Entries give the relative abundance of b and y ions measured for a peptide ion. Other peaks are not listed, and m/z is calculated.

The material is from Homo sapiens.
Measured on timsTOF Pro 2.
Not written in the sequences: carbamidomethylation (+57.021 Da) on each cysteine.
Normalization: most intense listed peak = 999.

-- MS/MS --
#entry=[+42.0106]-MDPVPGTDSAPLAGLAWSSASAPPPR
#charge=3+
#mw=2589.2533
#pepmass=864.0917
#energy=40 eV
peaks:
289.09  999 = b2+
369.22  419 = y3+
386.14  651 = b3+
435.23  526 = y9++
466.28  651 = y4+
485.21  598 = b4+
528.27  651 = y10++
537.31  500 = y5+
620.33  696 = y12++
624.35  401 = y6+
684.36  589 = y14++
695.38  562 = y7+
740.33  294 = b7+
782.42  437 = y8+
789.43  865 = y16++
868.46  321 = y18++
869.45  518 = y9+
1013.42  187 = b10+
1053.53  553 = y22++
1055.53  178 = y10+
1110.48  348 = b11+
1126.56  161 = y11+
1151.59  428 = y24++
1223.56  250 = b12+
1239.65  178 = y12+
1296.67  384 = y13+
1535.74  107 = b16+

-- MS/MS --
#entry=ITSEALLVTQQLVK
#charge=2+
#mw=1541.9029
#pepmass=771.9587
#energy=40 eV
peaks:
215.14  173 = b2+
246.18  171 = y2+
302.17  80 = b3+
359.27  285 = y3+
431.21  264 = b4+
487.32  283 = y4+
502.25  887 = b5+
615.33  625 = b6+
615.38  334 = y5+
716.43  866 = y6+
728.42  224 = b7+
815.50  999 = y7+
827.49  125 = b8+
928.53  247 = b9+
928.58  530 = y8+
1041.67  368 = y9+
1112.70  306 = y10+
1184.65  21 = b11+
1241.75  129 = y11+
1297.74  89 = b12+
1328.78  205 = y12+
1396.80  160 = b13+
1429.83  118 = y13+

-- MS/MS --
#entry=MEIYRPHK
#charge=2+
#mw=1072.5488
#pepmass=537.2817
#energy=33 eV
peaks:
261.09  392 = b2+
284.17  266 = y2+
374.17  898 = b3+
537.33  126 = y4+
693.34  734 = b5+
700.39  670 = y5+
813.47  999 = y6+
927.45  797 = b7+
942.52  557 = y7+

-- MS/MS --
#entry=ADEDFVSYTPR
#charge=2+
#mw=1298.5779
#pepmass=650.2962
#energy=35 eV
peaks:
272.17  756 = y2+
373.22  500 = y3+
431.14  756 = b4+
623.31  999 = y5+
722.38  500 = y6+
869.45  935 = y7+
984.48  768 = y8+
1113.52  563 = y9+

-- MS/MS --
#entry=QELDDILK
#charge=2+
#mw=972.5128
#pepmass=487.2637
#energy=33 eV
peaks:
260.20  742 = y2+
371.19  999 = b3+
373.28  485 = y3+
488.31  623 = y4+
601.25  574 = b5+
603.33  594 = y5+
716.42  574 = y6+

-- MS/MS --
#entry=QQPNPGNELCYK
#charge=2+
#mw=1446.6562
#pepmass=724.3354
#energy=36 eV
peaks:
257.12  999 = b2+
468.22  830 = b4+
470.21  714 = y3+
712.33  791 = y5+
826.38  324 = y6+
883.40  649 = y7+
980.45  700 = y8+
1094.49  739 = y9+
1191.55  791 = y10+

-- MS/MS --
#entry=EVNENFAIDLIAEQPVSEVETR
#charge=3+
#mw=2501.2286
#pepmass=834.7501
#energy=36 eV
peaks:
276.17  439 = y2+
405.21  560 = y3+
458.74  999 = y8++
504.28  292 = y4+
587.29  347 = y10++
622.81  609 = y11++
633.32  402 = y5+
720.35  761 = y6+
733.32  305 = b6+
804.35  274 = b7+
819.42  445 = y7+
916.47  749 = y8+
917.44  225 = b8+
1032.46  55 = b9+
1044.53  420 = y9+
1080.54  329 = y19++
1145.55  432 = b10+
1173.57  238 = y10+
1244.61  61 = y11+
1258.63  445 = b11+
1329.67  305 = b12+
1357.70  152 = y12+